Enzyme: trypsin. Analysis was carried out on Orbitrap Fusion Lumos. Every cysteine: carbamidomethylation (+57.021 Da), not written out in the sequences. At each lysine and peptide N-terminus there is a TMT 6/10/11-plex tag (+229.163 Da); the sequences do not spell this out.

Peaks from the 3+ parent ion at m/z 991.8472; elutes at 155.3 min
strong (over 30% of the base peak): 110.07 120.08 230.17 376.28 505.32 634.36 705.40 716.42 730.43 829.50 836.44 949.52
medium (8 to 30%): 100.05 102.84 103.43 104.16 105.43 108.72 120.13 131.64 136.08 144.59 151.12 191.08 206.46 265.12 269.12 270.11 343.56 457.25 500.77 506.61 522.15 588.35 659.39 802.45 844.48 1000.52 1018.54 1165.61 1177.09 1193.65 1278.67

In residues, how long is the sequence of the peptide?
Residues: 25.

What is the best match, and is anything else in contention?
GTVTAANSSFLTDGASAMLIMAEEK
Confidence: 99%
Alternative assignments: none

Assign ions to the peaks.
120.08 imm(F) | 230.17 whole tag | 376.28 y1 | 505.32 y2 | 588.35 b4 | 634.36 y3 | 659.39 b5 | 705.40 y4 | 730.43 b6 | 836.44 y5 | 844.48 b7 | 949.52 y6 | 1000.52 b9-H2O | 1018.54 b9 | 1165.61 b10 | 1193.65 y8 | 1278.67 b11